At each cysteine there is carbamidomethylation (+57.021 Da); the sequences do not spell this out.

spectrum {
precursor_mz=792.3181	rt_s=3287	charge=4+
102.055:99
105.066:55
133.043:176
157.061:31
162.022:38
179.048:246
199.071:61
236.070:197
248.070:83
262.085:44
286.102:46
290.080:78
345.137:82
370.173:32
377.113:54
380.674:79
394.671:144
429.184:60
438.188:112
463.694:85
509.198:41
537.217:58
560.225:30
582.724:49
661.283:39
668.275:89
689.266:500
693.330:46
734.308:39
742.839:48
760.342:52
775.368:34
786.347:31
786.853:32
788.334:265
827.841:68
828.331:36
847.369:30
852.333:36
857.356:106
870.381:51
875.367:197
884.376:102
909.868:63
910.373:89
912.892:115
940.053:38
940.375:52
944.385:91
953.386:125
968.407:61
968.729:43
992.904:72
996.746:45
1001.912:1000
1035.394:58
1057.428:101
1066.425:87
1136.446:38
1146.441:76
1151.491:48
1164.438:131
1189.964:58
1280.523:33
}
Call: CREGGEVSCEPSSCGPHETCRPSGGSLGC
Conf.: high
Mods: only the fixed ones
Formula: C120H192N42O49S5
Calculated mass: 3165.2427 Da
Precursor error: +0.2 ppm
Explained intensity: 79%
Precursor neutral mass: 3165.243 Da
Identified fragments:
1001.91 → y19(2+)
689.27 → b6
788.33 → b7
179.05 → y1
236.07 → y2
875.37 → b8
133.04 → a1
394.67 → b7(2+)
1164.44 → b10
953.39 → y18(2+)
438.19 → b8(2+)
857.36 → b8-18
1057.43 → y20-18(2+)
102.06 → immonium E
944.39 → y18-18(2+)
668.28 → y19(3+)
910.37 → y17(2+)+i
1066.43 → y20(2+)
248.07 → internal SC
345.14 → b6(2+)
290.08 → internal CE
1146.44 → y21(2+)
992.90 → y19-18(2+)
909.87 → y17(2+)
429.18 → b8-18(2+)
1035.39 → b9
1189.96 → y22(2+)
377.11 → internal SCE
760.34 → a7
582.72 → b10(2+)
1151.49 → y11
996.75 → b28(3+)
262.09 → internal TC
509.20 → b9-18(2+)
734.31 → y8
1136.45 → a10
1280.52 → y12
847.37 → a8
560.23 → b5

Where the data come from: The sample was obtained from Homo sapiens. Recorded for this sample: material: colorectal tissue, microdissected cells (FFPE); clinical group: adenoma. The fragmentation method was HCD.